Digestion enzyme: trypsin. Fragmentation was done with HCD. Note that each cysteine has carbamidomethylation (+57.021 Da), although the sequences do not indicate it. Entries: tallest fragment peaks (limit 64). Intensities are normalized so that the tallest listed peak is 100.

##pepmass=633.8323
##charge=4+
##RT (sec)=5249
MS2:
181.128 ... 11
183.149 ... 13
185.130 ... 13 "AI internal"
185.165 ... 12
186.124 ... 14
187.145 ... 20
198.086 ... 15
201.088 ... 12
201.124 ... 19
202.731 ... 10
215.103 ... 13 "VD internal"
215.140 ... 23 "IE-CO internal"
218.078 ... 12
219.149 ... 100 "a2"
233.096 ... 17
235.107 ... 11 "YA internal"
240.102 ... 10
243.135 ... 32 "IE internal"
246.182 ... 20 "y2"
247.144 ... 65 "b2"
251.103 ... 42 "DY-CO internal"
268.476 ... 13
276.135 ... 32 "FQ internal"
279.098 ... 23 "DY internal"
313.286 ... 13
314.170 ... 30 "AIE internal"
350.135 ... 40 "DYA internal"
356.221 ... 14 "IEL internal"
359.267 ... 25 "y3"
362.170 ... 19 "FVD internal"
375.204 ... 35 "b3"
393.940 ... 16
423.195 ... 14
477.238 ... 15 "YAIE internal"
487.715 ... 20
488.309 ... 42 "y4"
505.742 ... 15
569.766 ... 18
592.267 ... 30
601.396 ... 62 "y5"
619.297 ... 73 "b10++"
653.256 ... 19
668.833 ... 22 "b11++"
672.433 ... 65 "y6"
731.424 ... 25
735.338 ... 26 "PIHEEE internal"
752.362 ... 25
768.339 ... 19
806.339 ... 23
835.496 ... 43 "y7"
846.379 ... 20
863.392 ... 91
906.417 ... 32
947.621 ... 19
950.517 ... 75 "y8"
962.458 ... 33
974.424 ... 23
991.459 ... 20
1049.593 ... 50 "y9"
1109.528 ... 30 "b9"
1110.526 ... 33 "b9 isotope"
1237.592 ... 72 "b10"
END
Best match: VFQPIHEEEQVFVDYAIELVK (secure)
PTMs: none | Formula: C119H178N26O35 | Explained intensity: 64% | Cleavages seen: 13 of 20 | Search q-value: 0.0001 | Order not fixed by the main ion series: V1-F2, P4-E9, V20-K21